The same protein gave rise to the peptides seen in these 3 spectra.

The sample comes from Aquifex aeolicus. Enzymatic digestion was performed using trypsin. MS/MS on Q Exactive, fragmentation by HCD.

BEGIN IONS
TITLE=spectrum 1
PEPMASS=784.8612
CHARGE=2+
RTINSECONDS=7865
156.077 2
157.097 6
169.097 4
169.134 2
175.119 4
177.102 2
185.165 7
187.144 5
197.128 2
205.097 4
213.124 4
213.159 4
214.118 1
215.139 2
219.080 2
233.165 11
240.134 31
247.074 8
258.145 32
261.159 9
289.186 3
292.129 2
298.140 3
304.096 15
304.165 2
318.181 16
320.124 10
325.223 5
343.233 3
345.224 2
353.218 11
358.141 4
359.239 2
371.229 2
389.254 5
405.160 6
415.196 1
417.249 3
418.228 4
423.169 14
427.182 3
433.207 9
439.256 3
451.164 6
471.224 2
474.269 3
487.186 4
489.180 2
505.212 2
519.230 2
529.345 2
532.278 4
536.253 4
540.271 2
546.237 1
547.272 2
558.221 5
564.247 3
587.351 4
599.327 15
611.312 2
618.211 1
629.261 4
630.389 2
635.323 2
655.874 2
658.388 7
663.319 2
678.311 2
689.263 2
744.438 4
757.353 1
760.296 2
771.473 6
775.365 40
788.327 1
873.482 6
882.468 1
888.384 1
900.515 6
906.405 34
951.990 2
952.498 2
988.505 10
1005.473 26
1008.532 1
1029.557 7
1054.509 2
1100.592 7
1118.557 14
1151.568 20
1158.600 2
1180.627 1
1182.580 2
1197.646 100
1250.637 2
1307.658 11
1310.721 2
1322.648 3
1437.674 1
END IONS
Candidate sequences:
  MDGFLVMPMEEAAK (0.99)
Marked peaks:
a2: 219.080
b2: 247.074
y3: 289.186
b3: 304.096
DGF internal: 320.124
PME internal: 358.141
y4: 418.228
a4: 423.169
DGFL internal: 433.207
b4: 451.164
PMEE internal: 487.186
MPME internal: 489.180
a5: 536.253
b5-H2O: 546.237
y5: 547.272
PMEEA internal: 558.221
b5: 564.247
PMEEAA internal: 629.261
a6: 635.323
b6: 663.319
y6: 678.311
y7-H2O: 757.353
y7: 775.365
y8: 906.405
y9: 1005.473
y10: 1118.557
y12: 1322.648
y13: 1437.674
Probably mixed in: LFGVYDENTGLALR [z=2] - y1 175.119, b2 261.159, b3 318.181, y3 359.239, b4 417.249, y5 529.345, y6 630.389, y7 744.438, y8 873.482, y9 988.505, y10 1151.568, y11 1250.637, y12 1307.658

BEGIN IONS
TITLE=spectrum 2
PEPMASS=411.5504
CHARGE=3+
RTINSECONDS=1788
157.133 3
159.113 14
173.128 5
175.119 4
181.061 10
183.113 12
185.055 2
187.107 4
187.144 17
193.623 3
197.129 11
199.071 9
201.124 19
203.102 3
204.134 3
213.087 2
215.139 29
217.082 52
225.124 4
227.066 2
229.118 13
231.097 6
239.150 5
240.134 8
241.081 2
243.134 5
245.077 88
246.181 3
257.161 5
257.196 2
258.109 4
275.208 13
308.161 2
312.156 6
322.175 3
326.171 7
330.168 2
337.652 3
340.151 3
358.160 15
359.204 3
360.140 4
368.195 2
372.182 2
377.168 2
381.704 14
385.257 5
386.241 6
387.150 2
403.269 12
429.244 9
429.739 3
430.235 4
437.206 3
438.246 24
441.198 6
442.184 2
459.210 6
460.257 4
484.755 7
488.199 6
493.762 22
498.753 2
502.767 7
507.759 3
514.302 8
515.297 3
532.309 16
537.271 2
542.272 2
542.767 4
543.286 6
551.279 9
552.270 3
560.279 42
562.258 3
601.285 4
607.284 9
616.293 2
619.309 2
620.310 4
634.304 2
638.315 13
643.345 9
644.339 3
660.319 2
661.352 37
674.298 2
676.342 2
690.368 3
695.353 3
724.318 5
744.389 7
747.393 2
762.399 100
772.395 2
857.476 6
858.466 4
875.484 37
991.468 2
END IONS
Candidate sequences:
  IDELTEEQKK (0.99)
Marked peaks:
LT-CO internal: 187.144
y3-NH3²⁺: 193.623
LT-H2O internal: 197.129
a2: 201.124
TE-CO internal: 203.102
TE-H2O internal: 213.087
LT internal: 215.139
DE-CO internal: 217.082
EL-H2O internal: 225.124
DE-H2O internal: 227.066
b2: 229.118
TE internal: 231.097
EL internal: 243.134
DE internal: 245.077
QK internal: 257.161
y2-H2O: 257.196
EQ internal: 258.109
y2: 275.208
y5-H2O²⁺: 322.175
a3: 330.168
b3-H2O: 340.151
b3: 358.160
TEE internal: 360.140
y6²⁺: 381.704
y3-H2O: 385.257
y3-NH3: 386.241
EEQ internal: 387.150
y3: 403.269
y7-H2O²⁺: 429.244
y7²⁺: 438.246
DELT internal: 459.210
TEEQ internal: 488.199
y8-H2O²⁺: 493.762
y8²⁺: 502.767
y4-H2O: 514.302
y4: 532.309
y9-H2O²⁺: 551.279
y9²⁺: 560.279
y5-H2O: 643.345
y5: 661.352
y6-H2O: 744.389
y6: 762.399
y7-H2O: 857.476
y7: 875.484

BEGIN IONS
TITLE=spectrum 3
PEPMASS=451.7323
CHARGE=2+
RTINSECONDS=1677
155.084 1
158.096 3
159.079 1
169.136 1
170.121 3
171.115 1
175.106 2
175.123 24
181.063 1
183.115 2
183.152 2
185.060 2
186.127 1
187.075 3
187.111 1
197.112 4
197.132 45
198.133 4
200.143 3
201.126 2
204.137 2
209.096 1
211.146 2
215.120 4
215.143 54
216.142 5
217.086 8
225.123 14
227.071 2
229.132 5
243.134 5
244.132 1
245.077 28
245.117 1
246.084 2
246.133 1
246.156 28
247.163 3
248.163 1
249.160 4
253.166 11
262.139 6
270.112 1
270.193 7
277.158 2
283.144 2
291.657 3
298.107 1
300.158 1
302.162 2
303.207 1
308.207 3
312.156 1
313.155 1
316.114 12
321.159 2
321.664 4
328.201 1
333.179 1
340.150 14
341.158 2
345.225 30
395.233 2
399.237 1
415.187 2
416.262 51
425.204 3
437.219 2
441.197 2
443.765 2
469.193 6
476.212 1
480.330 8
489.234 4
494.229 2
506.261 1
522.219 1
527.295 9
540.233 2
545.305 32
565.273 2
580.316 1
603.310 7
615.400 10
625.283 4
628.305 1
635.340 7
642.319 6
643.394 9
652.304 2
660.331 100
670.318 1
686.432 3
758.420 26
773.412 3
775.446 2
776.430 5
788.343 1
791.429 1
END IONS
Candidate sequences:
  EIDEAVAR (0.99)
Marked peaks:
AV internal: 171.115
b2-H2O: 225.123
y2-NH3: 229.132
b2: 243.134
DE internal: 245.077
y2: 246.156
DEA internal: 316.114
y6-H2O²⁺: 321.664
y3-NH3: 328.201
b3-H2O: 340.150
y3: 345.225
y4-NH3: 399.237
y4: 416.262
b4-H2O: 469.193
y5-H2O: 527.295
b5-H2O: 540.233
y5: 545.305
y6-H2O: 642.319
y6: 660.331
y7: 773.412

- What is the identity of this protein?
  Adenosylhomocysteinase (ahcY, O67240).

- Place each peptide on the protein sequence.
  MDGFLVMPMEEAAK (248-261), EIDEAVAR (383-390), IDELTEEQKK (400-409).

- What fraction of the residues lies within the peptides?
  Coverage by residue: 32 of 418 (8%).